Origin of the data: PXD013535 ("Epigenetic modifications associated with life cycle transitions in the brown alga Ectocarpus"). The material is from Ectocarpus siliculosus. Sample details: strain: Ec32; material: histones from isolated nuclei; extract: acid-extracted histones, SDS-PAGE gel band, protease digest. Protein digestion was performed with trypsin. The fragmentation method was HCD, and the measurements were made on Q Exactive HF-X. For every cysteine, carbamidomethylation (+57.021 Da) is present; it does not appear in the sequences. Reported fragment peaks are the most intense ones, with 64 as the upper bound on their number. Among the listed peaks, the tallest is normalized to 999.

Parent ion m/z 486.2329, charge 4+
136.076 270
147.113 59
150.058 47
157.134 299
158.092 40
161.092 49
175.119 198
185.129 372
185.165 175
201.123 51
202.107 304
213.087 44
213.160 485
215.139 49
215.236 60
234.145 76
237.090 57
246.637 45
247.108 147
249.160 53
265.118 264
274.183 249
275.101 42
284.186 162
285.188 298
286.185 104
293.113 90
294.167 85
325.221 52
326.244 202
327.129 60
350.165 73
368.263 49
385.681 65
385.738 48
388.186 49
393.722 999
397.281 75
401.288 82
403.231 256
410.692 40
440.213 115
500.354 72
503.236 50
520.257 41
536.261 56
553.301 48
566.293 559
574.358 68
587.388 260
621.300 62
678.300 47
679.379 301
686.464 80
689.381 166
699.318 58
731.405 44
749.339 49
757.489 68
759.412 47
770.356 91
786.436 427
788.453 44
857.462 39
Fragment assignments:
ion	m/z
y1	175.119
y2-H2O	294.167
y9^2+	503.236
y6	749.339
y5	678.300
y7^2+	410.692
y1-NH3	158.092
Rank 1: AFSHFFSLANAADNHHR (prob. 0.90)
PTMs: none
Formula: C87H120N28O24
Calculated mass: 1940.9030 Da
Explained intensity: 6%
Bonds covered: 5 of 16
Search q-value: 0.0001
Protein match: phosphoenolpyruvate carboxylase (PPC, D8LTN1)
Residues: 117-133